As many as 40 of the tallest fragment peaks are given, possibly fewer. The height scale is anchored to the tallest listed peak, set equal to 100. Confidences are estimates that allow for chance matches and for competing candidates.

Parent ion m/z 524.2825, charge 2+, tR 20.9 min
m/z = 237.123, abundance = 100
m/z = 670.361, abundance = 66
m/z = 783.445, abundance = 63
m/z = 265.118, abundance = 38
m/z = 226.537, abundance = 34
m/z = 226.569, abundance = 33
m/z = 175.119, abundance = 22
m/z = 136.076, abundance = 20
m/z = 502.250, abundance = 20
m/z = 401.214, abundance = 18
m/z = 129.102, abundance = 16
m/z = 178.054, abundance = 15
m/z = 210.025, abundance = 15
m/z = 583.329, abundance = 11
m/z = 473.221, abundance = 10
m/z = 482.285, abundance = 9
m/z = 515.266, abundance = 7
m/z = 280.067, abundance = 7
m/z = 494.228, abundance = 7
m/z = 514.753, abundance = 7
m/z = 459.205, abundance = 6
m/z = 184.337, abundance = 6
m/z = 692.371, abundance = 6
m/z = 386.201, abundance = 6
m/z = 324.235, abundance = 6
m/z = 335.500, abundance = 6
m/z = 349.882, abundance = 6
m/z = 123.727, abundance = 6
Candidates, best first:
1) TYLSTAHVR, probability 99%
PTMs: none; Monoisotopic mass: 1046.5509 Da; Precursor error: -0.4 ppm; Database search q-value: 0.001; Taxon: Fervidobacterium gondwanense; Neutral mass: 1046.550 Da
Explained peaks:
m/z = 237.123, abundance = 100, id = a2
m/z = 670.361, abundance = 66, id = y6
m/z = 783.445, abundance = 63, id = y7
m/z = 265.118, abundance = 38, id = b2
m/z = 226.537, abundance = 34, id = unassigned
m/z = 226.569, abundance = 33, id = unassigned
m/z = 175.119, abundance = 22, id = y1
m/z = 136.076, abundance = 20, id = Imm-Y
m/z = 502.250, abundance = 20, id = unassigned
m/z = 401.214, abundance = 18, id = unassigned
m/z = 129.102, abundance = 16, id = unassigned
m/z = 178.054, abundance = 15, id = unassigned
m/z = 210.025, abundance = 15, id = unassigned
m/z = 583.329, abundance = 11, id = y5
m/z = 473.221, abundance = 10, id = unassigned
m/z = 482.285, abundance = 9, id = y4
m/z = 515.266, abundance = 7, id = unassigned
m/z = 280.067, abundance = 7, id = unassigned
m/z = 494.228, abundance = 7, id = unassigned
m/z = 514.753, abundance = 7, id = unassigned
m/z = 459.205, abundance = 6, id = unassigned
m/z = 184.337, abundance = 6, id = unassigned
m/z = 692.371, abundance = 6, id = unassigned
m/z = 386.201, abundance = 6, id = unassigned
m/z = 324.235, abundance = 6, id = unassigned
m/z = 335.500, abundance = 6, id = unassigned
m/z = 349.882, abundance = 6, id = unassigned
m/z = 123.727, abundance = 6, id = unassigned

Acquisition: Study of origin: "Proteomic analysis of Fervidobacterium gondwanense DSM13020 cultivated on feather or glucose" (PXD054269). The biological material was derived from Fervidobacterium gondwanense DSM 13020. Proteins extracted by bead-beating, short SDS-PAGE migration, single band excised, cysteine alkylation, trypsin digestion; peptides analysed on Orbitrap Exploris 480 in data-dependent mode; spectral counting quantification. Experimental condition: strain: DSM 13020; genome: CP126501. Enzymatic digestion was performed using trypsin. The peptides were measured on Orbitrap Exploris 480.